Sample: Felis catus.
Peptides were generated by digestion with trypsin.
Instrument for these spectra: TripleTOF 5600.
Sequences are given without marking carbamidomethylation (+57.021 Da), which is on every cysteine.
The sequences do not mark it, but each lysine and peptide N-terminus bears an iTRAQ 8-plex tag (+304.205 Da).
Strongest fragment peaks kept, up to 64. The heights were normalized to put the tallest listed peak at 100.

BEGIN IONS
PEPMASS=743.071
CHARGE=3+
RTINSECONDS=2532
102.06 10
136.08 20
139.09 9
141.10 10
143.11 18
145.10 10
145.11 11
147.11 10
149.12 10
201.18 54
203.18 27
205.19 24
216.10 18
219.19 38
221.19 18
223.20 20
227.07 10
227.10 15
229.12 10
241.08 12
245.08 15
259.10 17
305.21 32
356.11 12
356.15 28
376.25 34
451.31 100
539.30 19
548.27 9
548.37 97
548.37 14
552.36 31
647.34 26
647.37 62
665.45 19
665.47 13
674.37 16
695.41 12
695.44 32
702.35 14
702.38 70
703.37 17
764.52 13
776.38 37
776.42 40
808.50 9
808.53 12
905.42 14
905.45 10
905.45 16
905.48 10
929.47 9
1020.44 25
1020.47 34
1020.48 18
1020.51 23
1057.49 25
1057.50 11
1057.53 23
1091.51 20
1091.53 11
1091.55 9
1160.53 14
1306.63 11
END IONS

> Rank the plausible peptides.
* AGDVEEDASQLIFPK [very strong]

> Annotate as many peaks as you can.
102.06  imm. E
305.21  cleaved tag
376.25  b1
451.31  y1
548.37  y2
647.37  b4
695.44  y3
776.42  b5
808.53  y4
905.45  b6
1020.48  b7
1091.51  b8
1160.53  b9-H2O
1306.63  b10

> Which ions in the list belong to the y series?
y1, y2, y3 and y4.

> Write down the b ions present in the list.
b1, b4, b5, b6, b7, b8 and b10.

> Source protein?
RNA polymerase Rpb4/RPC9 core domain-containing protein (POLR2D, A0ABI7YKN0), residues 10 to 24.